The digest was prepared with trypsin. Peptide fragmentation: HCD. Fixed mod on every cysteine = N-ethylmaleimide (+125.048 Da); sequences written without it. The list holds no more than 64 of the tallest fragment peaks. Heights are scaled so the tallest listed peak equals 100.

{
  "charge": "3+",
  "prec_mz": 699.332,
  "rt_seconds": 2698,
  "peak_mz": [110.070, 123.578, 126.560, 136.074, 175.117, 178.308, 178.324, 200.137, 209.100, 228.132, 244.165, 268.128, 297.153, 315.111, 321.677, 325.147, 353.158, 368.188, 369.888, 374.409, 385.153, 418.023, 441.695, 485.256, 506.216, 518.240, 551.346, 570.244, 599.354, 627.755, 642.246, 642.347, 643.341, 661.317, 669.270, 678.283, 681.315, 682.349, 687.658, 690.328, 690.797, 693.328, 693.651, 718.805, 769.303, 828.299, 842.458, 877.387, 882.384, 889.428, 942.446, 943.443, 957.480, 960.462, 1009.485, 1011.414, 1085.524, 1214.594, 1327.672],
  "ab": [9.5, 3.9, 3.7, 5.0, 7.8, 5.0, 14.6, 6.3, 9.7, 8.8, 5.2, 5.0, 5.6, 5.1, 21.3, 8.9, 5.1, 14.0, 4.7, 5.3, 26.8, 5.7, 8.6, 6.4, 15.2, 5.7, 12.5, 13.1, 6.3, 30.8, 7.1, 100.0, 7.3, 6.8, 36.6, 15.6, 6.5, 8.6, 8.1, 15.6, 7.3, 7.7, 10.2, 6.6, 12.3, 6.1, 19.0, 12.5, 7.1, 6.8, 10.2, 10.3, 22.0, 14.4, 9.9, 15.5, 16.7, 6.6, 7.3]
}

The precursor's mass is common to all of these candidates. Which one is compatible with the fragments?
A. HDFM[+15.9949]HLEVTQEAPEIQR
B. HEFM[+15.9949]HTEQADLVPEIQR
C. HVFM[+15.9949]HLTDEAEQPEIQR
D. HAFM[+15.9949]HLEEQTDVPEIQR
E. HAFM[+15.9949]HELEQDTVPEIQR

Pick E, HAFM[+15.9949]HELEQDTVPEIQR. The b and y ion matches total 3 for A, 4 for B, 3 for C, 10 for D and 15 for E.

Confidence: confident
Assignments:
175.117 y1
642.347 y5
321.677 y5(2+)
842.458 y7
957.480 y8
1214.594 y10
1327.672 y11
209.100 b2
769.303 b6
385.153 b6(2+)
882.384 b7
441.695 b7(2+)
1011.414 b8
506.216 b8(2+)
570.244 b9(2+)
627.755 b10(2+)
678.283 b11(2+)
669.270 b11-18(2+)
718.805 b12-18(2+)
693.328 parent-18(3+)
693.651 parent-17(3+)
110.070 imm. H